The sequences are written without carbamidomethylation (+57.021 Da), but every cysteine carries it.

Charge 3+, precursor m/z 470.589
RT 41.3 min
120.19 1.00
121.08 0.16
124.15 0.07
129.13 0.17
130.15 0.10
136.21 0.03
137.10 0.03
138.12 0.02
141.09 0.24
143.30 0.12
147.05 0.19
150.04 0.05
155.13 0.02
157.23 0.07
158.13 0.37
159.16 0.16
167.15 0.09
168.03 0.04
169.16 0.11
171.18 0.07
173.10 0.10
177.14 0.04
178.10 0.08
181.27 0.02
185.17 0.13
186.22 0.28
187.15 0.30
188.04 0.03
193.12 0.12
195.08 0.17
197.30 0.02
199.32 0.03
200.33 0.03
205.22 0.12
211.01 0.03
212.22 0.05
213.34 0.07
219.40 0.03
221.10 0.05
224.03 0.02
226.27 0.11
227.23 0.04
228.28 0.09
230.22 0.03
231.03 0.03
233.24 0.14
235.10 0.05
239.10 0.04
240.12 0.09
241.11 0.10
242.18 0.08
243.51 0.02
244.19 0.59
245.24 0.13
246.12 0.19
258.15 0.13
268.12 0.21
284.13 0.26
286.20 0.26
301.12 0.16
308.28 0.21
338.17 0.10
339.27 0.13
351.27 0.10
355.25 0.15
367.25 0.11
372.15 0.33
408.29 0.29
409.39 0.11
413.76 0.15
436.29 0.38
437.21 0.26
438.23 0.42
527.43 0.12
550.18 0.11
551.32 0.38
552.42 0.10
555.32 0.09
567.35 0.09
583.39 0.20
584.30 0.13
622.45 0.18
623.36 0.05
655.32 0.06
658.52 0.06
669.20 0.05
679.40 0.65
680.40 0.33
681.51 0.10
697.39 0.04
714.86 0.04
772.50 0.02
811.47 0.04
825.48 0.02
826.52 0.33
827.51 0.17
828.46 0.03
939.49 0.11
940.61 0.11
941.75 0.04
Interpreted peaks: 147.05 y1 +K, 244.19 y2 +P, 438.23 y4 +GH, 551.32 y5 +I, 622.45 y6 +A, 679.40 y7 +G, 826.52 y8 +F, 413.76 y8^2+, 939.49 y9 +L, 555.32 y11^2+ +AV, 301.12 b3 +NAD, 372.15 b4 +A, 129.13 y1-18, 284.13 b3-17, 158.13 a2, 120.19 F immonium, 552.42 y5 13C, 680.40 y7 13C, 827.51 y8 13C
Possible peptides:
#1 NADAVLFGAIGHPK: 0.99
Mods: none
Calculated monoisotopic mass: 1408.7463 Da
Order not shown by the fragments: N1-D3, G11-H12

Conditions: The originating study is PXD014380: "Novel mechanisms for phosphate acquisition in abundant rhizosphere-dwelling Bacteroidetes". Source organism: Flavobacterium sp. 316. Conditions of this sample: strain: DSM2064 (UW101); treatment: phosphate replete; dose: 1.4 mM KH2PO4; medium: Minimal A medium with glucose. Digestion of the proteins employed trypsin. Spectrometer: Orbitrap Fusion ETD. MS2 resolution: low (0.5 m/z tolerance).